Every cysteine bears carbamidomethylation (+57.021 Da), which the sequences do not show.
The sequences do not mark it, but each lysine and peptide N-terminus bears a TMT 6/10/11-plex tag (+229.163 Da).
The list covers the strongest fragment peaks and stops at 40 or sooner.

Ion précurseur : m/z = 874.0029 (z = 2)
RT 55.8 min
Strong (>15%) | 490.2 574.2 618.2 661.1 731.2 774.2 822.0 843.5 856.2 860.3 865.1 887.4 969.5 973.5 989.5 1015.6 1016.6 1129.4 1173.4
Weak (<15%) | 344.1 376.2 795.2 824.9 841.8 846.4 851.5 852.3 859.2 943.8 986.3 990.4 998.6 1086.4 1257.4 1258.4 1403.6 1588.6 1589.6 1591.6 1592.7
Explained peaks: 344.1 [b1]; 376.2 [y1]; 490.2 [y2]; 574.2 [b3]; 618.2 [y3]; 661.1 [b4]; 731.2 [y4]; 774.2 [b5]; 860.3 [y5]; 865.1 [prec-H2O++]; 887.4 [b6]; 973.5 [y6]; 1086.4 [y7]; 1129.4 [b8]; 1173.4 [y8]; 1257.4 [b9]; 1258.4 [b9 13C]; 1403.6 [y10]
Top hit: NTESIIELQNK, 0.99
Chemical formula: C70[13C]8H133N17[15N]2O25
Calculated mass: 1745.9929 Da
Intensity explained: 51%
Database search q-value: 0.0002
Taxon: Mus musculus
Observed mass: 1745.991 Da

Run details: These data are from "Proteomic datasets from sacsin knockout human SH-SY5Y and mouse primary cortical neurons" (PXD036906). Organism: Mus musculus. Digest: trypsin. The technique used to fragment the peptides was CID. The fragment scans are low resolution (about ±0.5 m/z).